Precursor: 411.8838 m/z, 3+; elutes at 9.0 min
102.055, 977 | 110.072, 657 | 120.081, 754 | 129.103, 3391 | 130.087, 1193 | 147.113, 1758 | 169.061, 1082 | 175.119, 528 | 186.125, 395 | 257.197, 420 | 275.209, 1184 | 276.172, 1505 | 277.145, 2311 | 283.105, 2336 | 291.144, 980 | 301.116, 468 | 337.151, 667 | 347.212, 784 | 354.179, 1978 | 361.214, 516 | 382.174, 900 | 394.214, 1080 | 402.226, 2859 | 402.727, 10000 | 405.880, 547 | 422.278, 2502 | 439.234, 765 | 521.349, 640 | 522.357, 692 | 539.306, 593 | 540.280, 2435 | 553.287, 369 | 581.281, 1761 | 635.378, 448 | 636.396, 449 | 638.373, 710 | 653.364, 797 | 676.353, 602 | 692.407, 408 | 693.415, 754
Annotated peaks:
175.119 → y1+ +R
439.234 → y3+ +YT
540.280 → y4+ +T
653.364 → y5+ +L
581.281 → b5+
291.144 → b5++
676.353 → b6-H2O+
553.287 → a5+
405.880 → p-H2O+++
102.055 → E immonium
110.072 → H immonium
Top candidate: ARESHLTYTR [confident, 99%]
Mods: none; Mass error: +2.7 ppm; Matched intensity: 20%; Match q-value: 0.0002; Protein match: Uncharacterized conserved protein, DUF1015 family (SAMN02745219_02445, A0A1M6IWM8); Residues: 384-393; Residues the ladder does not order: A1-H5, Y8-T9

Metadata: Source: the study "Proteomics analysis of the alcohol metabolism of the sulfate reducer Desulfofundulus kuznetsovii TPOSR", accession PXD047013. Sampled organism(s): Desulfofundulus sp. TPOSR. The sample: strain: TPOSR (DSM 110707); genome: GCF_011393055.1; material: cells; treatment: lactate (20 mM) as electron donor; time: mid-exponential phase. Proteolytic enzyme: trypsin. Data were collected with HCD fragmentation on Orbitrap Exploris 480.